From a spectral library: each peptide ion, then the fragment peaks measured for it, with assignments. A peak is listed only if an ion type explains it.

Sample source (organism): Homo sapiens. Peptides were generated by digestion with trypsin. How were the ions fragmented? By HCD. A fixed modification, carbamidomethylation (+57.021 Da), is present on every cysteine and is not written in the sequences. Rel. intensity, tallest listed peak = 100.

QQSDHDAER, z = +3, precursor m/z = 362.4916
84.045 100 "imm(E-H2O)"
88.040 5 "imm(D)"
101.071 10 "a1"
102.055 6 "imm(E)"
110.072 72 "imm(H)"
112.087 6 "imm(R-NH3)"
158.092 5 "y1-NH3"
175.119 31 "y1"
239.114 5 "b2-H2O"
240.098 15 "b2-NH3"
253.093 7 "internal DH"
289.620 7 "b5-H2O 2+"
304.161 9 "y2"
314.146 34 "y5 2+"
347.134 9 "b6-H2O 2+"
356.487 10 "precursor-H2O 3+"
371.659 11 "y6 2+"
375.199 43 "y3"
406.170 6 "y7-H2O 2+"
415.175 18 "y7 2+"
441.172 27 "b4-H2O"
470.692 36 "y8-NH3 2+"
490.225 60 "y4"
627.285 9 "y5"
Confidence in the match: secure

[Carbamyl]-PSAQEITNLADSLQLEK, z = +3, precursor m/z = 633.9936
141.066 9 "b1"
147.113 15 "y1"
210.087 29 "b2-H2O"
216.099 13 "internal TN"
228.098 9 "b2"
258.109 15 "internal QE"
281.124 27 "b3-H2O"
299.134 8 "b3"
329.145 7 "internal AQE"
389.240 17 "y3"
409.183 17 "b4-H2O"
427.195 14 "b4"
500.275 6 "y4-NH3"
517.299 17 "y4"
538.227 21 "b5-H2O"
556.234 37 "b5"
630.380 8 "y5"
651.314 17 "b6-H2O"
669.316 15 "b6"
717.419 29 "y6"
752.367 6 "b7-H2O"
814.424 6 "y7-H2O"
832.440 96 "y7"
903.478 100 "y8"
1016.560 20 "y9"
1130.616 17 "y10"
1231.648 8 "y11"
Confidence in the match: secure